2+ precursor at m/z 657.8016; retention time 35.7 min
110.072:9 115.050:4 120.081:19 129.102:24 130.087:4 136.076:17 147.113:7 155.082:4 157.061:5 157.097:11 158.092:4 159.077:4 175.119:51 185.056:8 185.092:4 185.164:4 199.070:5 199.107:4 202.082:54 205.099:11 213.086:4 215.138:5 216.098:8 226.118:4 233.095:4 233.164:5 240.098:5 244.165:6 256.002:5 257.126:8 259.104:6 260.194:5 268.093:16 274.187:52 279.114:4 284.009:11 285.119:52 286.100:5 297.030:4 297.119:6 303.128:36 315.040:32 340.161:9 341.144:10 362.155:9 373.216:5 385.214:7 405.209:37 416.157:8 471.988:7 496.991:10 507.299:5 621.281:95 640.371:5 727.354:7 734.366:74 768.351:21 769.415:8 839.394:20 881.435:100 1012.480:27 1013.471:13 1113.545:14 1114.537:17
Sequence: SNTMFISETER
ID confidence: high
Modified residues: none | Monoisotopic mass: 1313.5922 Da | Error: -2.7 ppm | Share of listed intensity explained: 57% | Cleavages seen: 7 of 10
Ion assignments:
y1	175.12
y3	405.21
y5	621.28
y6	734.37
y7	881.44
y8	1012.48
b2	202.08
b3	303.13
y1-NH3	158.09
b2-NH3	185.06
b3-H2O	285.12
b3-NH3	286.10
b4-H2O	416.16
internal TM-CO	205.10
internal NT	216.10
internal TM	233.10
internal MF	279.11
imm F	120.08

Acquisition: The sample under study is from Homo sapiens. The sample was digested using trypsin. Fragmentation by HCD.